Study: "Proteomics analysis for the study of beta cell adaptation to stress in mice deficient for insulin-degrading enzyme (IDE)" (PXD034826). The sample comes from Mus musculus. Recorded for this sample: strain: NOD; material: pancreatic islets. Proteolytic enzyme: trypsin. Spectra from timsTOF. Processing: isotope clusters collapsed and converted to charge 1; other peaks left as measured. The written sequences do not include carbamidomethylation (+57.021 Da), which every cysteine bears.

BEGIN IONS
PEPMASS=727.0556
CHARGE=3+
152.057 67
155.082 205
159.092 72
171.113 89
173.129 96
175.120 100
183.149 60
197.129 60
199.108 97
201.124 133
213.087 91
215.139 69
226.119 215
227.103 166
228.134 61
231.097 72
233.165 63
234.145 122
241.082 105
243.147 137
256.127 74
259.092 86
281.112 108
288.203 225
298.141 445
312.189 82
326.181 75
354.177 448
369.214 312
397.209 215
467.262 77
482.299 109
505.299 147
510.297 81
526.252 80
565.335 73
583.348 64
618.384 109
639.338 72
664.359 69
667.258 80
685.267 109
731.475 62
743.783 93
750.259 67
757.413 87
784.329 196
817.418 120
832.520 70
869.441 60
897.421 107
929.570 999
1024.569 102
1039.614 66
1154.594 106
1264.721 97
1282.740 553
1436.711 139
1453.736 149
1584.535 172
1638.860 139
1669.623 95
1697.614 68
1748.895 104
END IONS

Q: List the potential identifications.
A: EEEPEAVLPGAQPTLISAISK (firm)

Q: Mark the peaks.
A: {"y9": 929.570, "y13": 1282.740, "internal PGAQ": 354.177, "internal PEA": 298.141, "internal PEAV": 397.209, "internal PGA": 226.119, "y5": 505.299, "y4-NH3 2+": 201.124, "y2": 234.145, "b6": 685.267, "y6": 618.384, "b8": 897.421, "b2-H2O": 241.082, "y13-H2O": 1264.721, "b2": 259.092, "internal PEAVL": 510.297, "b6-H2O": 667.258, "a2": 231.097, "y8": 832.520, "y10-H2O": 1039.614, "internal PTLISA": 583.348}